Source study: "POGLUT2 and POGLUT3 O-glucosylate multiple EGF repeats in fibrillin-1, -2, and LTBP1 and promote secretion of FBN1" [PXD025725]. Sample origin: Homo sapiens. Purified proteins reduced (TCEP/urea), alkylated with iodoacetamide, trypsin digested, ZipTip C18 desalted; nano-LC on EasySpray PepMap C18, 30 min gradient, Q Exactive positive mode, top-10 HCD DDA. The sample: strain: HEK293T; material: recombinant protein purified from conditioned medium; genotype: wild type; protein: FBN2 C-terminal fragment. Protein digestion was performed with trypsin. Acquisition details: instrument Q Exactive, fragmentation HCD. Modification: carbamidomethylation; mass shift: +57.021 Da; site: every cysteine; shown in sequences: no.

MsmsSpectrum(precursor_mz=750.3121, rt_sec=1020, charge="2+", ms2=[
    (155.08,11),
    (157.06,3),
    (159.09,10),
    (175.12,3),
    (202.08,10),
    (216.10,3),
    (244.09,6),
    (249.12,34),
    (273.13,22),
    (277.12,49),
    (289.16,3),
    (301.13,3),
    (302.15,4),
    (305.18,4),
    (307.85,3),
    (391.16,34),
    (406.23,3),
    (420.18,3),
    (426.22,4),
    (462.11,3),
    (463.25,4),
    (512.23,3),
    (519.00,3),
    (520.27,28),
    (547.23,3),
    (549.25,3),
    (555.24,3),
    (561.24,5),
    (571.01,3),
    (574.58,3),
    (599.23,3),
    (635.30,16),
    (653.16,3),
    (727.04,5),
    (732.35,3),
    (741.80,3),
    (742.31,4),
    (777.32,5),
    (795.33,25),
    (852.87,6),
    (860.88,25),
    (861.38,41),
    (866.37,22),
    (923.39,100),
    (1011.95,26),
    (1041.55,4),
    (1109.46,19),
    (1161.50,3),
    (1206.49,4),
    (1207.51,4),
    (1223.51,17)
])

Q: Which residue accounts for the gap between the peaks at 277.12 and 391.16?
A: That is a gap of 114.04, so it matches asparagine (N) (residue mass 114.04).

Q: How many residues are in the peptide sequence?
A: 14 residues long.

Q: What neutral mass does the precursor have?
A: Neutral mass = 2 × (m/z − 1.00728) = 1498.610 Da.

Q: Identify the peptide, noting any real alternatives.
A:
1) FENWGACDGGTGTK, 99%

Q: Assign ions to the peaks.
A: {"159.09": "imm(W)", "216.10": "internal GGT", "244.09": "internal EN", "249.12": "a_2", "273.13": "internal NW-CO", "277.12": "b_2", "301.13": "internal NW", "305.18": "y_3", "391.16": "b_3", "406.23": "y_4", "463.25": "y_5", "520.27": "y_6", "635.30": "y_7", "741.80": "prec-NH3²⁺", "777.32": "y_8-H2O", "795.33": "y_8", "866.37": "y_9", "923.39": "y_10", "1109.46": "y_11", "1206.49": "y_12-NH3", "1223.51": "y_12"}

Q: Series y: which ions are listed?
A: y3, y4, y5, y6, y7, y8, y9, y10, y11 and y12.

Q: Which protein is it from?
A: Midkine (MDK, P21741), residues 88 to 101.

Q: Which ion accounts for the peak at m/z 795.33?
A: The peak at m/z 795.33 belongs to y_8, i.e. the last 8 residues (CDGGTGTK), charge 1+.